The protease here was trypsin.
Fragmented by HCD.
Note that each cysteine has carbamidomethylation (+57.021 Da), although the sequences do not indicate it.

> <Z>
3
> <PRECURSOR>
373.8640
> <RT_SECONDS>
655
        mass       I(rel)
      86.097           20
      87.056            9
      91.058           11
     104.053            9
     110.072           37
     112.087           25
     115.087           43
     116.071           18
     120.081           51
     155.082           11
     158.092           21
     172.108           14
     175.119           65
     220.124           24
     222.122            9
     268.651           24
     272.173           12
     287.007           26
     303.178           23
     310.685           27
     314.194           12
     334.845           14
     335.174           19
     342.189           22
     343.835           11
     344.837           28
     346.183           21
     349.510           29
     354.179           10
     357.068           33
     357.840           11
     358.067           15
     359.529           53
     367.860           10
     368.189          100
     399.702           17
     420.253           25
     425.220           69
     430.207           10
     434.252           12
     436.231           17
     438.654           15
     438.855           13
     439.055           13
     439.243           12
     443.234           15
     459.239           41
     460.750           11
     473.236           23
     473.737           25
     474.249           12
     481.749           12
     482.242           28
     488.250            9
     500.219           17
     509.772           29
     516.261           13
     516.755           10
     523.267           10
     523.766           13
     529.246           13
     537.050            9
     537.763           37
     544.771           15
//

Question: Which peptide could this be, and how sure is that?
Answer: GGRGGDR[+28.0313]GGFR (prob. 90%)

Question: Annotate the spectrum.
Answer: y1 175.119; y4 436.231; y5²⁺ 310.685; y8²⁺ 425.220; b6 500.219; b9²⁺ 399.702; b10²⁺ 473.236; y1-NH3 158.092; y10-NH3²⁺ 523.267; a2 87.056; precursor-H2O³⁺ 367.860; precursor-NH3³⁺ 368.189; imm(R-NH3) 112.087; imm(F) 120.081; b10²⁺ iso1 473.737

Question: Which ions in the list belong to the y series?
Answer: y1, y4, y5 and y8.